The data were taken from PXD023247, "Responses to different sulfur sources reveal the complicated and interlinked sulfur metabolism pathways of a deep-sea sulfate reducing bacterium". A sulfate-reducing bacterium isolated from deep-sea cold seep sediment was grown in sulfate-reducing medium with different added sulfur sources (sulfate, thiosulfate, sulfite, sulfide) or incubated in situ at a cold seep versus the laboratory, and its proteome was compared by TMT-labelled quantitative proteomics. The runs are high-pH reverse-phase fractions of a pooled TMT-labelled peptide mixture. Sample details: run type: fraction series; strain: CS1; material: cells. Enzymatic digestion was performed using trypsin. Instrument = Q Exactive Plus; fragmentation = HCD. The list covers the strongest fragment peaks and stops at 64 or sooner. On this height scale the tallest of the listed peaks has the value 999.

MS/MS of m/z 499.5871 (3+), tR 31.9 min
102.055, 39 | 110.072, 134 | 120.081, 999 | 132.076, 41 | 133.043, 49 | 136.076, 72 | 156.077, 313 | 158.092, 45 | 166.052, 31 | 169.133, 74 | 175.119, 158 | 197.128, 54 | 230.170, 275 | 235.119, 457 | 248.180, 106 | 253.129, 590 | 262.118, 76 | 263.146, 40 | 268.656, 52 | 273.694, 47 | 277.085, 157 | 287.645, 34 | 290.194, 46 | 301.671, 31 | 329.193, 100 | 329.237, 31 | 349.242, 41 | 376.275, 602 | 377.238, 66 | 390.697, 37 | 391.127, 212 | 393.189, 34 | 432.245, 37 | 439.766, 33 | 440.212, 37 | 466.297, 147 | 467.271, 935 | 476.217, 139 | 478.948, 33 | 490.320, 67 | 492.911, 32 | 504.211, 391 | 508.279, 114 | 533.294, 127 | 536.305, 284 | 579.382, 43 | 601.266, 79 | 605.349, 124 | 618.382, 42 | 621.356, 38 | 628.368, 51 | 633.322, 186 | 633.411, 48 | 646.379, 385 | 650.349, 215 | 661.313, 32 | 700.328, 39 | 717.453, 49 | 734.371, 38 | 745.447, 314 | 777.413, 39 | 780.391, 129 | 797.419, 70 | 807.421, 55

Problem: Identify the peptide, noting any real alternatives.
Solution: M(ox)ENIPVFNC(cam)K(tmt) (almost certain)

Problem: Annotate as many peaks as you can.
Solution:
immonium F 120.081
y1 376.275
b4 504.211
y2 536.305
intact tag 230.170
y3 650.349
b3 391.127
y3-NH3 633.322
b2 277.085
a4 476.217
y4-NH3 780.391
b5 601.266
y4 797.419
y2++ 268.656
immonium C(cam) 133.043
b6 700.328
immonium E 102.055
y4-NH3++ 390.697
b4-CH4SO 440.212